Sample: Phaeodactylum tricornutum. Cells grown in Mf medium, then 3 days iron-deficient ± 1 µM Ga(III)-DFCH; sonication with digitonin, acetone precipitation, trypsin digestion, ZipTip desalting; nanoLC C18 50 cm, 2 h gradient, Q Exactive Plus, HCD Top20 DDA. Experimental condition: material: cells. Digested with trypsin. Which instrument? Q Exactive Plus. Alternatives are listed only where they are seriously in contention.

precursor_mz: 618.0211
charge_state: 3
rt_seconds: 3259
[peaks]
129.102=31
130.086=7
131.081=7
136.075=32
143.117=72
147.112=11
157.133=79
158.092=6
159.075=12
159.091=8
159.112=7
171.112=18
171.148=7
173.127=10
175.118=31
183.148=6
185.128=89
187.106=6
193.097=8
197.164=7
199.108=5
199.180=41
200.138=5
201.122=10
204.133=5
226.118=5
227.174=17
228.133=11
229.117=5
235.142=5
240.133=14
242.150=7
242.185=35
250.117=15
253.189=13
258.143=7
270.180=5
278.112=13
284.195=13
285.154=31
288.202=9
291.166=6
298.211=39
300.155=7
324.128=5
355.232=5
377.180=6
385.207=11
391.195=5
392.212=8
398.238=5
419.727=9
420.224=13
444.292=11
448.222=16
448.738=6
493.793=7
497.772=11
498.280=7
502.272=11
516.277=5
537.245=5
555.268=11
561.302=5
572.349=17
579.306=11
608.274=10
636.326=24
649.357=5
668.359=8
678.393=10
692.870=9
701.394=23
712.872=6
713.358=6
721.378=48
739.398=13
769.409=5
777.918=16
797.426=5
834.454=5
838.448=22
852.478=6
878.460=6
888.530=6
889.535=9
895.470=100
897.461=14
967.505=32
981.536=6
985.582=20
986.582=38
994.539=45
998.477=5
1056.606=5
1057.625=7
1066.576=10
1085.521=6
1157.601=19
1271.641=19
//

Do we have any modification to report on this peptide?
Nope.

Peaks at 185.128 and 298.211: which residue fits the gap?
The residue mass of leucine or isoleucine (L/I) is 113.084, which matches the gap of 113.083.

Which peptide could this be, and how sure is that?
ALLIGINYVGHEQGVLR (99%)

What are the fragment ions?
136.08  immonium Y
143.12  internal IG-CO
157.13  a2
158.09  y1-NH3
171.11  internal IG
175.12  y1
185.13  b2
199.18  internal LL-CO
200.14  internal IN-CO
227.17  internal LL
228.13  internal IN
250.12  internal NY-CO
270.18  internal GVL
278.11  internal NY
284.20  internal LIG
285.15  internal GIN
288.20  y2
298.21  b3
324.13  internal GHE
377.18  internal NYV
391.20  internal INY
398.24  internal IGIN
419.73  y7++
444.29  y4
497.77  y9++
572.35  y5
579.31  y10++
636.33  y11++
692.87  y12++
701.39  y6
712.87  y13-NH3++
721.38  y13++
769.41  y14-NH3++
777.92  y14++
834.45  y15++
838.45  y7
895.47  y8
994.54  y9
1157.60  y10
1271.64  y11

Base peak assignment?
Peak m/z 895.470 -> y8: the last 8 residues (GHEQGVLR), charge 1+.

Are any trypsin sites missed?
None.

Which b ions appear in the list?
b2 and b3.